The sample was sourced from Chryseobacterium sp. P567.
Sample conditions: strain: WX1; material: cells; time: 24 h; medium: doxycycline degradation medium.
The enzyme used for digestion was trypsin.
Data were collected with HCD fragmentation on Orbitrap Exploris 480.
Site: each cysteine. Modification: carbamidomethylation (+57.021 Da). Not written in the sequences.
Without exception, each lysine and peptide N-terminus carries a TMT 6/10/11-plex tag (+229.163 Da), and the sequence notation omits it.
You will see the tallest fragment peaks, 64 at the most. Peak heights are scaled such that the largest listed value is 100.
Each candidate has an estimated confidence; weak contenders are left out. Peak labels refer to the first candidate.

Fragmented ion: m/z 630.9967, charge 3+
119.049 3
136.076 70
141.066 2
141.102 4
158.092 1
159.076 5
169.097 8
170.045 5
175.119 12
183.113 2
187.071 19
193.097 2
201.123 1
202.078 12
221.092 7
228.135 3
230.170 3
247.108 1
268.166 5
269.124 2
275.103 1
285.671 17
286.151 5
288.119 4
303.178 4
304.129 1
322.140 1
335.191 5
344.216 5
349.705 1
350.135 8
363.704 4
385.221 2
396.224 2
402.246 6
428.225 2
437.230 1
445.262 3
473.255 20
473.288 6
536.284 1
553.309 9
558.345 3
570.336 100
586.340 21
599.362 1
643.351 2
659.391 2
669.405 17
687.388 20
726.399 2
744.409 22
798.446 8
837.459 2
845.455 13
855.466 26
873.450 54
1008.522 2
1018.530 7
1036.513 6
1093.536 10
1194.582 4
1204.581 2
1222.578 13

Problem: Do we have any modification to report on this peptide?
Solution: None.

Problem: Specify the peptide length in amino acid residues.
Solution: The peptide has 15 residues.

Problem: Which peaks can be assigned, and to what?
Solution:
mz,ion
136.08,immonium Y
141.07,internal-TG-H2O
141.10,internal-PA-CO
158.09,y1-NH3
159.08,internal-TG
169.10,internal-PA
175.12,y1
187.07,internal-GE
193.10,internal-YG-CO
221.09,internal-YG
228.14,internal-VQ
230.17,whole tag
268.17,internal-VPA
285.67,y5++
286.15,y2-NH3
288.12,internal-TGE
303.18,y2
344.22,b1
350.14,internal-GEY
385.22,y3-NH3
396.22,internal-PAVQ
402.25,y3
445.26,a2
473.26,b2
553.31,y5-NH3
558.35,a3
570.34,y5
586.34,b3
659.39,a4
669.41,y6
687.39,b4
726.40,b5-H2O
744.41,b5
798.45,y7
837.46,y8-H2O
845.46,a6
855.47,y8
873.45,b6
1008.52,a7
1018.53,y9
1036.51,b7
1093.54,b8
1194.58,a9
1222.58,b9

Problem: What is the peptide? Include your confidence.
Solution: NELTGEYGEVPAVQR [very high]

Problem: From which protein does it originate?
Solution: Aconitate hydratase A (AOB46_09485, A0A0N0ZYA3, Chryseobacterium indologenes), residues 609 to 623 (shared; other genes: 1).

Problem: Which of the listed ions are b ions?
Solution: b1, b2, b3, b4, b5, b6, b7, b8 and b9.

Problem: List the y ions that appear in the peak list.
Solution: y1, y2, y3, y5, y6, y7, y8 and y9.